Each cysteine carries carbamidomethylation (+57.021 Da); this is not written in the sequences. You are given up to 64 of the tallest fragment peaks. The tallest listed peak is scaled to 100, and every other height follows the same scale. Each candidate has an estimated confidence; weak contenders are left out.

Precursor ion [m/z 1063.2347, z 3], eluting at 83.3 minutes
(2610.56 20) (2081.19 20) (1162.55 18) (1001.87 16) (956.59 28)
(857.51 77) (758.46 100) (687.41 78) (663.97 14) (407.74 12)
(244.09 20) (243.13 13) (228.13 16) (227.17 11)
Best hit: LIEALDAAEGDLLLFGADQFEVVAASLGALR 60%
Precursor neutral mass: 3186.682 Da
Fragment annotation: y8 758.46, y7 687.41, y9 857.51, y10 956.59, internal-DQ 244.09, internal-IE 243.13, b2 227.17

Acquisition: Experimental condition: organism: Bacillus sp. The peptides come from proteins digested with trypsin.